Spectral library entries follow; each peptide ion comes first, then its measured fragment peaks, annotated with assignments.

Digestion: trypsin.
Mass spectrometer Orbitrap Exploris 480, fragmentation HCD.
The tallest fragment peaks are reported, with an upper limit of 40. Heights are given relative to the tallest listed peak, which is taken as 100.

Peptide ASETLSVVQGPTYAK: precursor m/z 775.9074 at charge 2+
102.055(9) [immonium E] / 110.071(8) / 129.102(9) [y1-H2O] / 136.076(14) [immonium Y] / 141.066(8) [b2-H2O]
159.076(12) [b2] / 218.150(10) [y2] / 270.108(14) [b3-H2O] / 300.119(10) / 371.155(23) [b4-H2O]
389.165(18) [b4] / 413.196(8) / 474.254(8) / 484.236(18) [b5-H2O] / 539.245(10)
571.271(7) [b6-H2O] / 579.316(12) [y5] / 625.313(7) / 636.334(51) [y6] / 652.332(10)
670.342(8) [b7-H2O] / 696.297(9) / 747.368(18) [y7-NH3] / 764.392(26) [y7] / 820.361(11)
863.461(72) [y8] / 884.359(17) / 900.355(8) / 904.472(19) / 962.529(33) [y9]
967.434(12) / 975.508(17) / 1008.454(11) / 1024.449(14) / 1038.483(9)
1049.562(100) [y10] / 1134.452(8) / 1160.588(10) / 1162.645(26) [y11] / 1263.694(14) [y12]
Posterior probability: 99%